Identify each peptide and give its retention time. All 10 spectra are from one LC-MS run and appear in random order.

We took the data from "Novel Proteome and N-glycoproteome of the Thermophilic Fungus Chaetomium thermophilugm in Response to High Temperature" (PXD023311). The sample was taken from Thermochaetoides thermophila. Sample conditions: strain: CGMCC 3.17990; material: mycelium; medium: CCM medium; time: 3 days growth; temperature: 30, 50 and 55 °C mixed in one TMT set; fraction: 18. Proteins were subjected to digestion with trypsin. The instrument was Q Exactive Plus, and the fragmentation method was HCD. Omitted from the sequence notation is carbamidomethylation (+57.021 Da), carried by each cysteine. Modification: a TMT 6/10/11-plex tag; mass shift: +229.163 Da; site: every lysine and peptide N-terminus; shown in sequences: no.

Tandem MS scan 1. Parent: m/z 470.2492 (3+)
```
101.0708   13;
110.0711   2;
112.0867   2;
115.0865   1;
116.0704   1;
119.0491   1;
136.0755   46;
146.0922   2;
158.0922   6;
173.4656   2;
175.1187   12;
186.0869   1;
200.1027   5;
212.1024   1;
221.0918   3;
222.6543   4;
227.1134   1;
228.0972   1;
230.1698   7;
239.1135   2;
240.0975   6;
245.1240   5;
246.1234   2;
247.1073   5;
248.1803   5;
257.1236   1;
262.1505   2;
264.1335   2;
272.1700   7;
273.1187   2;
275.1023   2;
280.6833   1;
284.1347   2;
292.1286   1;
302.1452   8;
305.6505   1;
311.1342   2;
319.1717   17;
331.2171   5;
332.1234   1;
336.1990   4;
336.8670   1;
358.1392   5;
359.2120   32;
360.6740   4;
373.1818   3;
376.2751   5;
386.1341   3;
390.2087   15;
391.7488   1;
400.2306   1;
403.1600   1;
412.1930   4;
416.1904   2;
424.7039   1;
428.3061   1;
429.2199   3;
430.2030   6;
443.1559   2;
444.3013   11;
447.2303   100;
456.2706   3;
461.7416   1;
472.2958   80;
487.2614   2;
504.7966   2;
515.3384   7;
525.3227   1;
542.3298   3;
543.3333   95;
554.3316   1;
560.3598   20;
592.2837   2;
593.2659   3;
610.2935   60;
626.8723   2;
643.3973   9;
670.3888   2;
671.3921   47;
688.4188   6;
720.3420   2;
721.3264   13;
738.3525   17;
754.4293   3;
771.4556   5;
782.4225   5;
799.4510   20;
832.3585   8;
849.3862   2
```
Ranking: {"EIAQQYGAGSR": "secure"}
Annotation: y1 +R at 175.1187 | y2 +S at 262.1505 | y3 +G at 319.1717 | y4 +A at 390.2087 | y5 +G at 447.2303 | y6 +Y at 610.2935 | y6^2+ at 305.6505 | y7 +Q at 738.3525 | b1 +E at 359.2120 | b2 +I at 472.2958 | b3 +A at 543.3333 | b4 +Q at 671.3921 | b5 +Q at 799.4510 | y1-NH3 at 158.0922 | y2-NH3 at 245.1240 | y3-NH3 at 302.1452 | y4-NH3 at 373.1818 | y5-H2O at 429.2199 | y5-NH3 at 430.2030 | y6-H2O at 592.2837 | y6-NH3 at 593.2659 | y7-H2O at 720.3420 | y7-NH3 at 721.3264 | y7-H2O^2+ at 360.6740 | y8-NH3 at 849.3862 | y8-H2O^2+ at 424.7039 | b3-H2O at 525.3227 | b5-NH3 at 782.4225 | a1 at 331.2171 | a2 at 444.3013 | a3 at 515.3384 | a4 at 643.3973 | a5 at 771.4556 | int. GAG at 186.0869 | int. AQ at 200.1027 | int. YG at 221.0918 | int. QQ at 257.1236 | int. QY-CO at 264.1335 | int. GAGS at 273.1187 | int. QY at 292.1286 | immonium Q at 101.0708 | immonium R-NH3 at 112.0867 | immonium Y at 136.0755 | whole tag at 230.1698
tR = 12.2 min

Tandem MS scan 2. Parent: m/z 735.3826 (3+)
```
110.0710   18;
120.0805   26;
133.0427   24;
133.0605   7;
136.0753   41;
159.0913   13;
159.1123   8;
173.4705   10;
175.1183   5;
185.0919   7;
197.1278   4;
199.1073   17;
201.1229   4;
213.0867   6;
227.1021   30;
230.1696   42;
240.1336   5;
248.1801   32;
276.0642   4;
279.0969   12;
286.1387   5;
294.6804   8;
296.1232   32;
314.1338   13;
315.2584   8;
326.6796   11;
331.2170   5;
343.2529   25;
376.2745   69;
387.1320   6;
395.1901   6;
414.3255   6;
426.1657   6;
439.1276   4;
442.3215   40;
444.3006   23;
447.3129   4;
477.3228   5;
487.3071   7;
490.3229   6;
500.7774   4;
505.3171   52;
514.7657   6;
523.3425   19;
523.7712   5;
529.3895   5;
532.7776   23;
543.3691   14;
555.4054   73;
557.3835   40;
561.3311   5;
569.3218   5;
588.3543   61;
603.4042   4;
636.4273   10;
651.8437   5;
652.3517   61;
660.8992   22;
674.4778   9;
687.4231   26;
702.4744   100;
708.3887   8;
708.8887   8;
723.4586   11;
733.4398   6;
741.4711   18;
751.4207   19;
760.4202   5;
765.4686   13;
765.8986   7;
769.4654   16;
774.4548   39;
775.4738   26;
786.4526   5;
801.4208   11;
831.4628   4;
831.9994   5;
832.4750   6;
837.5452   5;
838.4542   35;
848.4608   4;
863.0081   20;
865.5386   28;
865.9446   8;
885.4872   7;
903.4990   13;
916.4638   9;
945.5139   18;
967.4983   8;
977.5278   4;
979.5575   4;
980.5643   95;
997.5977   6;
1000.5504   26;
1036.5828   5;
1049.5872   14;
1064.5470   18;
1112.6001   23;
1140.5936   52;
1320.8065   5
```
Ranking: {"LVLFYDCPESVM[+15.9949]EK": "secure"}
Annotation: y1 +K at 376.2745 | y2 +E at 505.3171 | y3 +M[+15.9949] at 652.3517 | y3^2+ at 326.6796 | y4 +V at 751.4207 | y5 +S at 838.4542 | y6 +E at 967.4983 | y7 +P at 1064.5470 | y7^2+ at 532.7776 | b1 +L at 343.2529 | b2 +V at 442.3215 | b3 +L at 555.4054 | b4 +F at 702.4744 | b5 +Y at 865.5386 | b6 +D at 980.5643 | b7 +C at 1140.5936 | y2-H2O at 487.3071 | y3-CH4SO at 588.3543 | y3-CH4SO^2+ at 294.6804 | y4-CH4SO at 687.4231 | y5-CH4SO at 774.4548 | y6-CH4SO at 903.4990 | y7-CH4SO at 1000.5504 | y7-CH4SO^2+ at 500.7774 | y7-H2O^2+ at 523.7712 | a1 at 315.2584 | a2 at 414.3255 | a4 at 674.4778 | a5 at 837.5452 | a7 at 1112.6001 | int. PE-CO at 199.1073 | int. PE at 227.1021 | int. DC at 276.0642 | int. YD at 279.0969 | int. PES-H2O at 296.1232 | int. PES at 314.1338 | int. CPE at 387.1320 | int. FYD at 426.1657 | int. YDC at 439.1276 | immonium F at 120.0805 | immonium C(cam) at 133.0427 | immonium Y at 136.0753 | whole tag at 230.1696
tR = 31.4 min

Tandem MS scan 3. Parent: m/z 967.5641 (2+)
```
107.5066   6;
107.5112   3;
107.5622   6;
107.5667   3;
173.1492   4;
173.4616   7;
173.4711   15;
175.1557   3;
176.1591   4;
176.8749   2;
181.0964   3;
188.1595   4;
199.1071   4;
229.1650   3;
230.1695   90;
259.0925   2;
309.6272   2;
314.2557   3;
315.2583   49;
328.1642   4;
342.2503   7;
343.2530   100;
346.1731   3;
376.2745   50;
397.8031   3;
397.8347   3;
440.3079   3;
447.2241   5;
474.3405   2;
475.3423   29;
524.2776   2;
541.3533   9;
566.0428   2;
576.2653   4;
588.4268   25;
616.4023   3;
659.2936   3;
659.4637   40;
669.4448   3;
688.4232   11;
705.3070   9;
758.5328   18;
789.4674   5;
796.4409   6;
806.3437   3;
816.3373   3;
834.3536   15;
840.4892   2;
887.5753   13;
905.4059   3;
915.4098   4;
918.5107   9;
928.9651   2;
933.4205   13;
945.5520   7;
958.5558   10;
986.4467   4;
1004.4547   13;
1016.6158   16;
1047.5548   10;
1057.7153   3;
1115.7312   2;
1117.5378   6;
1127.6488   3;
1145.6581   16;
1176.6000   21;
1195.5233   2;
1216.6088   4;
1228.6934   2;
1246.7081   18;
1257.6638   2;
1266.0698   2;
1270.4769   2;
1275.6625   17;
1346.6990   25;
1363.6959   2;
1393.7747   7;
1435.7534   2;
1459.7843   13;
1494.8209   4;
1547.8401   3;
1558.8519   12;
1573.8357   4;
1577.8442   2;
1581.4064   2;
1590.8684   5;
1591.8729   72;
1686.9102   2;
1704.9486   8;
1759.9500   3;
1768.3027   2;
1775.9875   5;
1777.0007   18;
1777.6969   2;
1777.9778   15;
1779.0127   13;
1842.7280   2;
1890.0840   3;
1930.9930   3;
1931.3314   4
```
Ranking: {"LPTFTEEEVALVK": "secure"}
Annotation: y1 +K at 376.2745 | y2 +V at 475.3423 | y3 +L at 588.4268 | y4 +A at 659.4637 | y5 +V at 758.5328 | y6 +E at 887.5753 | y7 +E at 1016.6158 | y8 +E at 1145.6581 | y9 +T at 1246.7081 | y10 +F at 1393.7747 | y11 +T at 1494.8209 | y12 +P at 1591.8729 | y12^2+ at 796.4409 | b1 +L at 343.2530 | b2 +P at 440.3079 | b3 +T at 541.3533 | b4 +F at 688.4232 | b5 +T at 789.4674 | b6 +E at 918.5107 | b7 +E at 1047.5548 | b8 +E at 1176.6000 | b9 +V at 1275.6625 | b10 +A at 1346.6990 | b11 +L at 1459.7843 | b12 +V at 1558.8519 | y8-H2O at 1127.6488 | y9-H2O at 1228.6934 | b9-H2O at 1257.6638 | a1 at 315.2583 | precursor-H2O^2+ at 958.5558 | int. PT-H2O at 181.0964 | int. PT at 199.1071 | int. EE at 259.0925 | int. PTF-H2O at 328.1642 | int. PTF at 346.1731 | int. PTFT at 447.2241 | int. PTFTE at 576.2653 | int. PTFTEE at 705.3070 | whole tag at 230.1695
tR = 32.2 min

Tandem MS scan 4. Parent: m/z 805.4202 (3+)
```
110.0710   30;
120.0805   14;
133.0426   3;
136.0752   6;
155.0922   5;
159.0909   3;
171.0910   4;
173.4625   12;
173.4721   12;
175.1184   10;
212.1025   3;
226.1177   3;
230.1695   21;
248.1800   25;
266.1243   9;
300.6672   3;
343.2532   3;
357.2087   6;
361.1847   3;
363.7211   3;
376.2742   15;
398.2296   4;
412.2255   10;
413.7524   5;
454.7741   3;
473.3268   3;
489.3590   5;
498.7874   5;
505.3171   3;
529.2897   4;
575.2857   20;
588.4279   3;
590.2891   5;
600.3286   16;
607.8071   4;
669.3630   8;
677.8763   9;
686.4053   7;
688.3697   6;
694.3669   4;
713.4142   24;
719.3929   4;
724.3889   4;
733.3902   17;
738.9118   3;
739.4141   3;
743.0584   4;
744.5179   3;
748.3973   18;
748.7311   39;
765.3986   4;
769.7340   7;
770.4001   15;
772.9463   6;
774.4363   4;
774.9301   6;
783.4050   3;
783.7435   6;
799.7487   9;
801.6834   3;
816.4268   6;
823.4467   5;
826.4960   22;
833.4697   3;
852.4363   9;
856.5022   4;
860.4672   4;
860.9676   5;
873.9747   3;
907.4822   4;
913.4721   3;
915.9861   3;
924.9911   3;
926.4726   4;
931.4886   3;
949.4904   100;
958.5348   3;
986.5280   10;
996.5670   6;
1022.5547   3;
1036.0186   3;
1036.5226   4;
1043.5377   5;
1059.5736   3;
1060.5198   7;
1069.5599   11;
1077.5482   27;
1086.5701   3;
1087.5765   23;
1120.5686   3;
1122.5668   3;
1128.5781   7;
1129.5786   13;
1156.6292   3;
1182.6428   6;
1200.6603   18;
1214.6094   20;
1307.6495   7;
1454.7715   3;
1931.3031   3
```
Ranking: {"NGQAILCTIHQPSAMLFQR": "probable"}
Annotation: y1 +R at 175.1184 | y5 at 694.3669 | y6 +A at 765.3986 | y7 +S at 852.4363 | y8 +P at 949.4904 | y9 +Q at 1077.5482 | y10 +H at 1214.6094 | y10^2+ at 607.8071 | y18^2+ at 1036.0186 | b3 +NGQ at 529.2897 | b4 +A at 600.3286 | b5 +I at 713.4142 | b6 +L at 826.4960 | b7 +C at 986.5280 | b8 +T at 1087.5765 | b9 +I at 1200.6603 | b10^2+ +H at 669.3630 | b11^2+ +Q at 733.3902 | b15^2+ at 926.4726 | b18^2+ +LFQ at 1120.5686 | y8-H2O at 931.4886 | y9-NH3 at 1060.5198 | b8-H2O at 1069.5599 | b9-H2O at 1182.6428 | b11-H2O^2+ at 724.3889 | b13-H2O^2+ at 816.4268 | a7 at 958.5348 | a8 at 1059.5736 | precursor-NH3^3+ at 799.7487 | int. QP at 226.1177 | int. HQ at 266.1243 | immonium H at 110.0710 | immonium F at 120.0805 | immonium C(cam) at 133.0426 | whole tag at 230.1695 | y18^2+ isotope at 1036.5226
tR = 26.4 min

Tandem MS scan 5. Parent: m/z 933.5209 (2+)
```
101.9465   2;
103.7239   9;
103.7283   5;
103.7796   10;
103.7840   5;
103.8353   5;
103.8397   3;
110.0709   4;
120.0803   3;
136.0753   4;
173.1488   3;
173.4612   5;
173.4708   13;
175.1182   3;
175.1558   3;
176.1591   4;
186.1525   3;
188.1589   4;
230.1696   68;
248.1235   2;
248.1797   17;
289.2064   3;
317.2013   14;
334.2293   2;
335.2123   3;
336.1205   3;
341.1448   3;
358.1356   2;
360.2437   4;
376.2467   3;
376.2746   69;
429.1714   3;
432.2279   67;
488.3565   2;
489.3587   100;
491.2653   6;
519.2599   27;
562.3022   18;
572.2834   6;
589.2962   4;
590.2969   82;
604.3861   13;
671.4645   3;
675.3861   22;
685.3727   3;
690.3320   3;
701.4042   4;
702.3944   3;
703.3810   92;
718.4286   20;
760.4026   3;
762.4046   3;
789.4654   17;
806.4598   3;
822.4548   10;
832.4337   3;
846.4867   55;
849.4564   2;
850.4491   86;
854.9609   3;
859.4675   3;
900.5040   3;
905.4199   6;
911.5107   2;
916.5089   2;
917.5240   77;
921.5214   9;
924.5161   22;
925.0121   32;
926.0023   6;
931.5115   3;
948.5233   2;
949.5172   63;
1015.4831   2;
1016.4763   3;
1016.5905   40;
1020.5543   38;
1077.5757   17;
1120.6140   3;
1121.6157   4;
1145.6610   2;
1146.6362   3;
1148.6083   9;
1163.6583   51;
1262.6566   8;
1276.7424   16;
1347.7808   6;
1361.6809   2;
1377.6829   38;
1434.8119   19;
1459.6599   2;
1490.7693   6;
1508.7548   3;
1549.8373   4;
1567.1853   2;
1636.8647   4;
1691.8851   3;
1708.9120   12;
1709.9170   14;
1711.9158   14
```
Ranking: {"SDSAIFVAGANDIK": "secure"}
Annotation: y1 +K at 376.2746 | y2 +I at 489.3587 | y3 +D at 604.3861 | y4 +N at 718.4286 | y5 +A at 789.4654 | y6 +G at 846.4867 | y7 +A at 917.5240 | y8 +V at 1016.5905 | y9 +F at 1163.6583 | y10 +I at 1276.7424 | y11 +A at 1347.7808 | y12 +S at 1434.8119 | y13 +D at 1549.8373 | b1 +S at 317.2013 | b2 +D at 432.2279 | b3 +S at 519.2599 | b4 +A at 590.2969 | b5 +I at 703.3810 | b6 +F at 850.4491 | b7 +V at 949.5172 | b8 +A at 1020.5543 | b9 +G at 1077.5757 | b10 +A at 1148.6083 | b11 +N at 1262.6566 | b12 +D at 1377.6829 | b13 +I at 1490.7693 | y4-NH3 at 701.4042 | y7-NH3 at 900.5040 | y9-NH3 at 1146.6362 | b4-H2O at 572.2834 | b5-H2O at 685.3727 | b6-H2O at 832.4337 | b7-H2O at 931.5115 | a1 at 289.2064 | a3 at 491.2653 | a4 at 562.3022 | a5 at 675.3861 | a6 at 822.4548 | a7 at 921.5214 | a10 at 1120.6140 | precursor-H2O^2+ at 924.5161 | precursor-NH3^2+ at 925.0121 | int. GAND at 358.1356 | immonium F at 120.0803 | whole tag at 230.1696
tR = 24.6 min

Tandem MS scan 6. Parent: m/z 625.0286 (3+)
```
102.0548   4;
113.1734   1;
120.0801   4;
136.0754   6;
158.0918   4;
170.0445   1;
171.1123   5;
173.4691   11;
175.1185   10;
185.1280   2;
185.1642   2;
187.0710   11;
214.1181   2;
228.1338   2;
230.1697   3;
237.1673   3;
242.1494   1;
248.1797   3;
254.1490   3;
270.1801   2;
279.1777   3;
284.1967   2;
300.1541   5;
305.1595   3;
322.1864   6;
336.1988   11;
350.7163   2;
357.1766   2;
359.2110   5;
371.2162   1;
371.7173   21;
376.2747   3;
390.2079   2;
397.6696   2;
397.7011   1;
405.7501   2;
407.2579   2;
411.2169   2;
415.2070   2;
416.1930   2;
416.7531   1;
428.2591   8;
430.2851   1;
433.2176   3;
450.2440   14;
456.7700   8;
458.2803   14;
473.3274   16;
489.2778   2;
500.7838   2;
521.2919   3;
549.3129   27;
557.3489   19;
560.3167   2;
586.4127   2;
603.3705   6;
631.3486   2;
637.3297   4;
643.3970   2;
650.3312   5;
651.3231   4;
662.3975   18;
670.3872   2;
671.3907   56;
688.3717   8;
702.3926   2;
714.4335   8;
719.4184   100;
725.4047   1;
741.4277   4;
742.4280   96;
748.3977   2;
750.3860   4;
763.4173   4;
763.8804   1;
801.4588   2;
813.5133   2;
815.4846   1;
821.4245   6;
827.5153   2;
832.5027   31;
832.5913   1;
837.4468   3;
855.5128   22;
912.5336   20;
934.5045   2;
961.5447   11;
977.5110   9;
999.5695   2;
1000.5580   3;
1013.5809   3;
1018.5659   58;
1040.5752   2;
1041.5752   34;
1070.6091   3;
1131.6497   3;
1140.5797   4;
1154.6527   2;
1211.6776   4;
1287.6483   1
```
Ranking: {"EVVNALGELGLVQFR": "secure"}
Annotation: y1 +R at 175.1185 | y2 +F at 322.1864 | y3 +Q at 450.2440 | y4 +V at 549.3129 | y5 +L at 662.3975 | y6 +G at 719.4184 | y7 +L at 832.5027 | y7^2+ at 416.7531 | y8 +E at 961.5447 | y9 +G at 1018.5659 | y10 +L at 1131.6497 | b1 +E at 359.2110 | b2 +V at 458.2803 | b3 +V at 557.3489 | b4 +N at 671.3907 | b5 +A at 742.4280 | b6 +L at 855.5128 | b7 +G at 912.5336 | b8 +E at 1041.5752 | b9 +L at 1154.6527 | b10 +G at 1211.6776 | y1-NH3 at 158.0918 | y2-NH3 at 305.1595 | y3-NH3 at 433.2176 | y6-NH3 at 702.3926 | y9-H2O at 1000.5580 | y9-H2O^2+ at 500.7838 | b5-NH3 at 725.4047 | a2 at 430.2851 | a4 at 643.3970 | a5 at 714.4335 | a6 at 827.5153 | a8 at 1013.5809 | int. LG at 171.1123 | int. AL at 185.1280 | int. GE at 187.0710 | int. VN at 214.1181 | int. VQ at 228.1338 | int. ALG at 242.1494 | int. GLV at 270.1801 | int. LGL at 284.1967 | int. LGE at 300.1541 | int. GELG at 357.1766 | immonium E at 102.0548 | immonium F at 120.0801 | whole tag at 230.1697
Further peaks fit a co-eluting peptide: IM[+15.9949]LPLADALGAAVGASR [z=3] - y4 at 390.2079 | y5 at 489.2778 | y6 at 560.3167 | b3 at 603.3705 | y7 at 631.3486 | y8 at 688.3717 | y9 at 801.4588 | b5 at 813.5133 | b7 at 999.5695 | b8 at 1070.6091
tR = 33.9 min

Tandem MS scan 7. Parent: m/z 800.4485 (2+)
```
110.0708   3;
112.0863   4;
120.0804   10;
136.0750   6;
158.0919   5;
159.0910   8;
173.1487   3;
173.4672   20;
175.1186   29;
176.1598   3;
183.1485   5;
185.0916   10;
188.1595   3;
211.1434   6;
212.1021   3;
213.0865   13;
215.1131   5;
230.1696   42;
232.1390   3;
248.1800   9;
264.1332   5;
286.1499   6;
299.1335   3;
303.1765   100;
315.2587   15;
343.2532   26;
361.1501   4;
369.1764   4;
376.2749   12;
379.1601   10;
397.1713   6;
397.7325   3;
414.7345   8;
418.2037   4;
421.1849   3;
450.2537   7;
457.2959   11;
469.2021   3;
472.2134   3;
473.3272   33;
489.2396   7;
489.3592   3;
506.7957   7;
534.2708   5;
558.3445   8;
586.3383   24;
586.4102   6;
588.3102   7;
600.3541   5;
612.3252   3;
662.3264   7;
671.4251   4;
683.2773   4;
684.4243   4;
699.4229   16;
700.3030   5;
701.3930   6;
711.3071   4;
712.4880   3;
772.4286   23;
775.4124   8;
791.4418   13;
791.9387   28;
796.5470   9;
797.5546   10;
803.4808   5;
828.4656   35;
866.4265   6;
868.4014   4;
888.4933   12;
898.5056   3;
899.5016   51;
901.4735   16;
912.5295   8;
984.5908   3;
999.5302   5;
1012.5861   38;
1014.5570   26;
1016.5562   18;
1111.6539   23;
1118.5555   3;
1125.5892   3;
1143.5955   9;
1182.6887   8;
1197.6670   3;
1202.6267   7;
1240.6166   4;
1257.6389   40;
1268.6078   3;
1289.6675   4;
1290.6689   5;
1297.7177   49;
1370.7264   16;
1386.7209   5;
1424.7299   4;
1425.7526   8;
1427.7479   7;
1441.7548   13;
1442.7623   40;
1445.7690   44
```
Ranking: {"LNELEALVADAGR": "secure"}
Annotation: y1 +R at 175.1186 | y2 +G at 232.1390 | y3 +A at 303.1765 | y4 +D at 418.2037 | y5 +A at 489.2396 | y6 +V at 588.3102 | y7 +L at 701.3930 | y8 +A at 772.4286 | y9 +E at 901.4735 | y10 +L at 1014.5570 | y11 +E at 1143.5955 | y12 +N at 1257.6389 | b1 +L at 343.2532 | b2 +N at 457.2959 | b3 +E at 586.3383 | b4 +L at 699.4229 | b5 +E at 828.4656 | b6 +A at 899.5016 | b7 +L at 1012.5861 | b8 +V at 1111.6539 | b9 +A at 1182.6887 | b10 +D at 1297.7177 | y1-NH3 at 158.0919 | y2-NH3 at 215.1131 | y3-NH3 at 286.1499 | y5-NH3 at 472.2134 | y11-H2O at 1125.5892 | y12-NH3 at 1240.6166 | a1 at 315.2587 | a3 at 558.3445 | a4 at 671.4251 | a7 at 984.5908 | precursor-H2O^2+ at 791.4418 | precursor-NH3^2+ at 791.9387 | immonium R-NH3 at 112.0863 | whole tag at 230.1696
tR = 34.2 min

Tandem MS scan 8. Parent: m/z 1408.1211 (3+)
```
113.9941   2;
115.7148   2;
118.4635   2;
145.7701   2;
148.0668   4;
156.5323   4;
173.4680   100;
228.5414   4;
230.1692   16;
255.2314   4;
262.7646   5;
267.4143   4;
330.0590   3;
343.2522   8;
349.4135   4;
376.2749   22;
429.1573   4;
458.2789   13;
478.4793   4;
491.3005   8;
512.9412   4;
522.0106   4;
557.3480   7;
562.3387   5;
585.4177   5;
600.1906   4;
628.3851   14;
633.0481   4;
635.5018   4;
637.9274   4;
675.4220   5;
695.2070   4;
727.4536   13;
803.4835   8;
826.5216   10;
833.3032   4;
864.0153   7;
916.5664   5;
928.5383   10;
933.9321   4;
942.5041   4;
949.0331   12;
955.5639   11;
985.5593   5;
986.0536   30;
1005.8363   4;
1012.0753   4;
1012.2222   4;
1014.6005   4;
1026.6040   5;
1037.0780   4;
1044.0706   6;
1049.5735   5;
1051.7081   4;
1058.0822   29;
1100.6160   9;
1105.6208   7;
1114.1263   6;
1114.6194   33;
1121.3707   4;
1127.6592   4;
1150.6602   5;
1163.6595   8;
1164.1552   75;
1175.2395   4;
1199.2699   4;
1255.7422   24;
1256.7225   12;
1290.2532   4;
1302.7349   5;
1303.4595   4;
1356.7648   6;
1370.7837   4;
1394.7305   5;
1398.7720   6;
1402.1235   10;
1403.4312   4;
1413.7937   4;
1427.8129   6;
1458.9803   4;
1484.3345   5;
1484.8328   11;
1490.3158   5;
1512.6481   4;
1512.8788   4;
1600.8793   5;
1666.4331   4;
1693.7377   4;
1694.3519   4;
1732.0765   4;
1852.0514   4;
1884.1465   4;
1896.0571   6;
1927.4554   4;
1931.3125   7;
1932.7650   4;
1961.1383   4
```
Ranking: {"LDVAVVEATEIKEDGSIVPGASVGATPELLQLADK": "secure"}
Annotation: y1 +K at 376.2749 | y2 +D at 491.3005 | y3 +A at 562.3387 | y4 +L at 675.4220 | y5 +Q at 803.4835 | y6 +L at 916.5664 | y9 +PEL at 1255.7422 | y11 +AT at 1427.8129 | y12 +G at 1484.8328 | y17 at 1896.0571 | b1 +L at 343.2522 | b2 +D at 458.2789 | b3 +V at 557.3480 | b4 +A at 628.3851 | b5 +V at 727.4536 | b6 +V at 826.5216 | b7 +E at 955.5639 | b8 +A at 1026.6040 | b9 +T at 1127.6592 | b12^2+ +EIK at 864.0153 | b13^2+ +E at 928.5383 | b14^2+ +D at 986.0536 | b16^2+ +GS at 1058.0822 | b17^2+ +I at 1114.6194 | b18^2+ +V at 1164.1552 | b16-NH3^2+ at 1049.5735 | b17-H2O^2+ at 1105.6208 | precursor-H2O^3+ at 1402.1235 | whole tag at 230.1692
tR = 34.4 min

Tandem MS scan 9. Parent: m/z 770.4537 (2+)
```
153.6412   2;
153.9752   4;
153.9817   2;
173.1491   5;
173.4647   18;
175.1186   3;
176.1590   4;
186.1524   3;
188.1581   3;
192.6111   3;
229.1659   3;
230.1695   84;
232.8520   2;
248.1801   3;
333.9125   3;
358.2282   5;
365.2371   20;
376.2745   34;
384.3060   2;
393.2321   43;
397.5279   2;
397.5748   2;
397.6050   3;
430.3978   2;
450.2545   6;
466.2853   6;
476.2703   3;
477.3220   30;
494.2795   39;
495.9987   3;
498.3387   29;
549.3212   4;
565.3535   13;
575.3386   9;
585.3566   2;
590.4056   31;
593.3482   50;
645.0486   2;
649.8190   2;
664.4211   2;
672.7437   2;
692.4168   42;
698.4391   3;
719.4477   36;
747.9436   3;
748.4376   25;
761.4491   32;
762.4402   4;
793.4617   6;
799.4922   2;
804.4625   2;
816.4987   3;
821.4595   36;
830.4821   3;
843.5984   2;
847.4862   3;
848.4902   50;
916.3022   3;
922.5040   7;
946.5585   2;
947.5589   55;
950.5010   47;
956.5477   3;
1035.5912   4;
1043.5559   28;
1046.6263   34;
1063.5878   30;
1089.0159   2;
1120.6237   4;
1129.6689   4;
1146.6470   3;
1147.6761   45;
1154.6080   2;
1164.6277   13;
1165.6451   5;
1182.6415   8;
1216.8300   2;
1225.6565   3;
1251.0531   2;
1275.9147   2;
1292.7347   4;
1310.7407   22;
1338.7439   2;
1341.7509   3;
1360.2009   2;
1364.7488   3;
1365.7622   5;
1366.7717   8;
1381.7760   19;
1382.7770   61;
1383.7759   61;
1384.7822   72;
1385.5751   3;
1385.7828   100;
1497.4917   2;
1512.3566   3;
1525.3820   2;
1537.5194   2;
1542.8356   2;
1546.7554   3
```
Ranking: {"YTVVEELTK": "secure"}
Annotation: y1 +K at 376.2745 | y2 +T at 477.3220 | y3 +L at 590.4056 | y4 +E at 719.4477 | y5 +E at 848.4902 | y6 +V at 947.5589 | y7 +V at 1046.6263 | y8 +T at 1147.6761 | b1 +Y at 393.2321 | b2 +T at 494.2795 | b3 +V at 593.3482 | b4 +V at 692.4168 | b5 +E at 821.4595 | b6 +E at 950.5010 | b7 +L at 1063.5878 | b8 +T at 1164.6277 | y5-H2O at 830.4821 | y8-H2O at 1129.6689 | b2-H2O at 476.2703 | b3-H2O at 575.3386 | a1 at 365.2371 | a2 at 466.2853 | a3 at 565.3535 | a4 at 664.4211 | a5 at 793.4617 | a6 at 922.5040 | a7 at 1035.5912 | precursor-H2O^2+ at 761.4491 | whole tag at 230.1695
Further peaks fit a co-eluting peptide: QLNLTEDPLLR [z=2] - y1 at 175.1186 | y4 at 498.3387 | b3 at 585.3566 | b4 at 698.4391 | b7 at 1043.5559 | b10 at 1366.7717
tR = 27.2 min

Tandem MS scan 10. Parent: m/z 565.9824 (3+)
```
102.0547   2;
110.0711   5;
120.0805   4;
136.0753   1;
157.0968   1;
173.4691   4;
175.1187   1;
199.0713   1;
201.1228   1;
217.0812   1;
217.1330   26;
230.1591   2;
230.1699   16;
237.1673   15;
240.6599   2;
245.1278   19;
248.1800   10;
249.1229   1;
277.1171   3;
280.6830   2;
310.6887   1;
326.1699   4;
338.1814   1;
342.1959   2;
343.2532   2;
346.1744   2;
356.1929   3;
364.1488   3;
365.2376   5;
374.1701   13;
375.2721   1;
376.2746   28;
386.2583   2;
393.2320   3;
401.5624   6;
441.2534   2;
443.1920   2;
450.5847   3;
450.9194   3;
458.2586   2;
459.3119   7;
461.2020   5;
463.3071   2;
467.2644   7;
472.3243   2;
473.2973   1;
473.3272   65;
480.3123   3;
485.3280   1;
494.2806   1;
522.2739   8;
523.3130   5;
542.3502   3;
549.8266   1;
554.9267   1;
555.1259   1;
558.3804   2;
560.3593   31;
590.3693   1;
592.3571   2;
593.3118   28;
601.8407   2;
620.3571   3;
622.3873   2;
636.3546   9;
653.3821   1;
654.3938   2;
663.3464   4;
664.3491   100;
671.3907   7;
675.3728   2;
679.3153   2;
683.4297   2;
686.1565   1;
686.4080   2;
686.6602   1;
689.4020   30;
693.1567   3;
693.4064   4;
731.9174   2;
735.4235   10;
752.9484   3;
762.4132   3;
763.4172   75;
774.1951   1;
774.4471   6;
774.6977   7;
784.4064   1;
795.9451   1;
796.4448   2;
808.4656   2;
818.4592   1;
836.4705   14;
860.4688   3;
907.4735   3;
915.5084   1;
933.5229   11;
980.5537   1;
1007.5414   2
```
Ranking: {"YEAAVPFESPK": "secure"}
Annotation: y1 +K at 376.2746 | y2 +P at 473.3272 | y2^2+ at 237.1673 | y3 +S at 560.3593 | y3^2+ at 280.6830 | y4 +E at 689.4020 | y5 +F at 836.4705 | y6 +P at 933.5229 | y6^2+ at 467.2644 | b1 +Y at 393.2320 | b2 +E at 522.2739 | b3 +A at 593.3118 | b4 +A at 664.3491 | b5 +V at 763.4172 | b6 +P at 860.4688 | b7 +F at 1007.5414 | y3-H2O at 542.3502 | y4-H2O at 671.3907 | y5-H2O at 818.4592 | y6-H2O at 915.5084 | y6-H2O^2+ at 458.2586 | a1 at 365.2376 | a2 at 494.2806 | a4 at 636.3546 | a5 at 735.4235 | int. ES-H2O at 199.0713 | int. ES at 217.0812 | int. PF-CO at 217.1330 | int. PF at 245.1278 | int. FE-CO at 249.1229 | int. FE at 277.1171 | int. FES at 364.1488 | int. PFE at 374.1701 | int. PFES at 461.2020 | immonium E at 102.0547 | immonium F at 120.0805 | immonium Y at 136.0753 | whole tag at 230.1699
tR = 23.0 min